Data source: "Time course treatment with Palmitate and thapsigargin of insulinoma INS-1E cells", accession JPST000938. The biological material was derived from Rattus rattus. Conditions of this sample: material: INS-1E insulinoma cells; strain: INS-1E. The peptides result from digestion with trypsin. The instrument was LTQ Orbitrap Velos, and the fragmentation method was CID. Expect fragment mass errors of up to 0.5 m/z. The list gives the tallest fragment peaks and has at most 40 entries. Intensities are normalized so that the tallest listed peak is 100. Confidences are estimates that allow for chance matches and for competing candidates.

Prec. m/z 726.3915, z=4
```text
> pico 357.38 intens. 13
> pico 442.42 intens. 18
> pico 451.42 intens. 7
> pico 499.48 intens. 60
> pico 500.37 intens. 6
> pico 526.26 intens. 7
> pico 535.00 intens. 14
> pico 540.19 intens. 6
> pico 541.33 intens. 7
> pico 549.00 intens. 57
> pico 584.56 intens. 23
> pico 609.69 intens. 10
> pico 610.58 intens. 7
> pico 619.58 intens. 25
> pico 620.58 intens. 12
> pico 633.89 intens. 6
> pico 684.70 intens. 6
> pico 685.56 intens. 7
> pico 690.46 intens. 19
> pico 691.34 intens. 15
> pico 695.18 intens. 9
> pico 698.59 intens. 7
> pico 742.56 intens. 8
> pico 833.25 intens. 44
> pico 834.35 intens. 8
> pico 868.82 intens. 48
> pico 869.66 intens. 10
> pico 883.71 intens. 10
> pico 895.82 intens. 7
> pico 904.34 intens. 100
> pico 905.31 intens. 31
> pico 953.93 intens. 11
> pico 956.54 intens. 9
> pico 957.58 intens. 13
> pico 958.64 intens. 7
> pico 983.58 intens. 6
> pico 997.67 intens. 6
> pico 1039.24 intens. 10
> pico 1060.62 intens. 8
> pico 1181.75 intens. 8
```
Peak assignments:
ion	m/z
y5	619.58
y10	1060.62
y13++	833.25
y14++	868.82
y16++	953.93
y18++	1039.24
y21++	1181.75
b1	442.42
b2	541.33
b4++	357.38
b6	883.71
b7	997.67
b7++	499.48
b8++	549.00
b9++	584.56
a4	685.56
y15++ or y8	904.34
y5 M+1	620.58
Best hit: (itraq8)-HVGDLGNVAAGK(itraq8)DGVAN(deam)VSIEDR 0.55
Precursor neutral mass: 2901.537 Da